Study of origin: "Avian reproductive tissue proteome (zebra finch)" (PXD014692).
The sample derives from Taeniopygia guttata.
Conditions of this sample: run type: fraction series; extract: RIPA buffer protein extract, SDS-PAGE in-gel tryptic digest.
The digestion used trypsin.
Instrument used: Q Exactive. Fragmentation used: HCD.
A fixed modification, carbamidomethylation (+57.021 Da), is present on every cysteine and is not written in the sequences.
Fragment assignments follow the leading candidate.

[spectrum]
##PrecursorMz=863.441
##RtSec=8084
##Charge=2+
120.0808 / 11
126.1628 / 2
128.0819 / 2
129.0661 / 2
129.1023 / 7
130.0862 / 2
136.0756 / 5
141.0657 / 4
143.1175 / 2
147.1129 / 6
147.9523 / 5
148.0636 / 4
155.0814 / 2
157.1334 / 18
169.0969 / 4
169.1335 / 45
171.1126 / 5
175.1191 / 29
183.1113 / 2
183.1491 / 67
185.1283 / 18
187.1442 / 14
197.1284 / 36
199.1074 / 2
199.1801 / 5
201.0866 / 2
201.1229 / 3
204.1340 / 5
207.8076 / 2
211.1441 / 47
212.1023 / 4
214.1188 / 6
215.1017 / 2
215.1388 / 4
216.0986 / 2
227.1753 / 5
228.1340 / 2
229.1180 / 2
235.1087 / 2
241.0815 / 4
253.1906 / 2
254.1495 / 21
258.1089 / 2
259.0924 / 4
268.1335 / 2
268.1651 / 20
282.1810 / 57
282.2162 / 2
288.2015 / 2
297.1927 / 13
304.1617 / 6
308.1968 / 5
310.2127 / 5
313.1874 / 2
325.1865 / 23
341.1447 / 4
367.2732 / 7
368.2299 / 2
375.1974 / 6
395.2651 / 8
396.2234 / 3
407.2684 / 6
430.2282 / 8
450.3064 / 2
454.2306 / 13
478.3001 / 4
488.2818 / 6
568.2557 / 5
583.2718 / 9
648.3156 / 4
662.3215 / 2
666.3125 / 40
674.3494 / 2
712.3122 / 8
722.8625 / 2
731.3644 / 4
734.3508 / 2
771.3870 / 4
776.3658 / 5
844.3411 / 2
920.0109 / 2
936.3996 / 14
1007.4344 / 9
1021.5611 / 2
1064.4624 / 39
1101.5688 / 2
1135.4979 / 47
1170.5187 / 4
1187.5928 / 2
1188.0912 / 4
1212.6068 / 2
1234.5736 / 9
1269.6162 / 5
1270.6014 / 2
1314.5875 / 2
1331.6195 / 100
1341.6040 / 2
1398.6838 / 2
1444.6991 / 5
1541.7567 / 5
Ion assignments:
  175.12 y1 +R
  304.16 y2 +E
  375.20 y3 +A
  488.28 y4 +L
  648.32 y5 +C
  776.37 y6 +Q
  936.40 y7 +C
  1007.43 y8 +A
  1064.46 y9 +G
  1135.50 y10 +A
  568.26 y10(2+)
  1234.57 y11 +V
  1331.62 y12 +P
  666.31 y12(2+)
  1444.70 y13 +L
  722.86 y13(2+)
  1541.76 y14 +P
  771.39 y14(2+)
  185.13 b2 +AL
  282.18 b3 +P
  395.27 b4 +L
  1314.59 y12-NH3
  157.13 a2
  367.27 a4
  129.07 int AG
  143.12 int VA-CO
  169.13 int PV-CO
  171.11 int VA
  183.15 int LP-CO
  197.13 int PV
  201.09 int AE
  211.14 int LP
  228.13 int VAG
  268.17 int PVA
  308.20 int PLP
  310.21 int LPV
  325.19 int PVAG
  396.22 int PVAGA
  407.27 int PLPV
  478.30 int PLPVA
Proposed peptide: ALPLPVAGACQCLAER, near certain, 99%
Molecular formula: C73H124N22O22S2
Intensity explained: 74%
Bond coverage: 14 of 15
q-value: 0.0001
Order taken from the database: A1-L2